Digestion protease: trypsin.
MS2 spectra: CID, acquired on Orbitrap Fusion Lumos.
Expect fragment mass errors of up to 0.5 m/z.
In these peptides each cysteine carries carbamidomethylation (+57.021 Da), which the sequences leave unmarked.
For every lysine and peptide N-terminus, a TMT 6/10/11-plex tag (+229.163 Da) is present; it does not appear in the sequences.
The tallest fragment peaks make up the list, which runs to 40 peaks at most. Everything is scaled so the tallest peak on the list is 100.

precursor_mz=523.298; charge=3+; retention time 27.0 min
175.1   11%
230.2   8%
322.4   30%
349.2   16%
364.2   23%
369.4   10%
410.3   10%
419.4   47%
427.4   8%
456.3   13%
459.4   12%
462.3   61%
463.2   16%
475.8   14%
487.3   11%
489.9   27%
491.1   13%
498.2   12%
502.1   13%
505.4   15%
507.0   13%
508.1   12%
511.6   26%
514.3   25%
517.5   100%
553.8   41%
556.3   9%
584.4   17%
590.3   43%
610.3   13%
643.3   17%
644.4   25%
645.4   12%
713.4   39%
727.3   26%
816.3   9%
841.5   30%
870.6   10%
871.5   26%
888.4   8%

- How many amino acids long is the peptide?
  Number of residues: 11.

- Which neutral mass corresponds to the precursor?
  In daltons, 1566.872, from (m/z − 1.00728) × 3.

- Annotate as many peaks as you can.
  175.1: y_1, 349.2: y_3, 462.3: y_4, 590.3: y_5, 727.3: y_6, 364.2: y_6^2, 456.3: b_2, 584.4: b_3, 713.4: b_4, 841.5: b_5, 489.9: b_6^2, 553.8: b_7^2, 610.3: b_8^2, 419.4: y_7-H2O^2, 556.3: a_3, 517.5: prec-H2O^3, 463.2: y_4+i

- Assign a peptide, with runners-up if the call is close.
  LLQEQHQLSSR (0.99)

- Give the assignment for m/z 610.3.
  m/z 610.3 is assigned as b_8^2, that is, the first 8 residues (LLQEQHQL), charge 2+.